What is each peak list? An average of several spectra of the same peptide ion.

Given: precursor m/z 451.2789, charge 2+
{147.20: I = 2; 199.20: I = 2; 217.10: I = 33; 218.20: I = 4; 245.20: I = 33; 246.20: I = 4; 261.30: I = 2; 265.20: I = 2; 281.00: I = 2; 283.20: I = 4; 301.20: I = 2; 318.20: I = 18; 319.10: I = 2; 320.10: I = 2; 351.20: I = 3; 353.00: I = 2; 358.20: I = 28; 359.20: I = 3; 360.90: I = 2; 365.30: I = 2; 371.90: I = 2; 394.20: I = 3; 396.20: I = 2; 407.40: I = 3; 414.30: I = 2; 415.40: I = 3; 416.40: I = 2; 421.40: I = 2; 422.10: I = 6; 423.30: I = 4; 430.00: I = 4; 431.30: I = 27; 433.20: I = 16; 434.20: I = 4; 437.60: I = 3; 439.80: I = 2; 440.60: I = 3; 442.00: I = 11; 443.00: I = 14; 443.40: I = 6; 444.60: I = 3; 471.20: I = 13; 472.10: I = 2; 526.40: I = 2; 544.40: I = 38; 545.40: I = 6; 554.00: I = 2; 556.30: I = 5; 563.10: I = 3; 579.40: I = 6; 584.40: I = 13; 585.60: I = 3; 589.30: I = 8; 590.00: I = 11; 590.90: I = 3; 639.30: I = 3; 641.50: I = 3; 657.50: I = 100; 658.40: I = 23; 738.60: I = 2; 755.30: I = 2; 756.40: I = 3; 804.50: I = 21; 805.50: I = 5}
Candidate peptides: {"PFILLGNK": "55%", "PFLILGNK": "40%"}
Peak identities for the leading candidate:
y1 147.20
a2 217.10
b2 245.20
y2 261.30
y3-NH3 301.20
y3 318.20
b3 358.20
b3 iso1 359.20
y4-NH3 414.30
y4 431.30
b4 471.20
b4 iso1 472.10
y5-H2O 526.40
y5 544.40
y5 iso1 545.40
b5 584.40
b5 iso1 585.60
b6 641.50
y6 657.50
y6 iso1 658.40
y7 804.50
y7 iso1 805.50

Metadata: The sample derives from Schizosaccharomyces pombe. Peptides were fragmented with CID. MS2 resolution: low (0.5 m/z tolerance).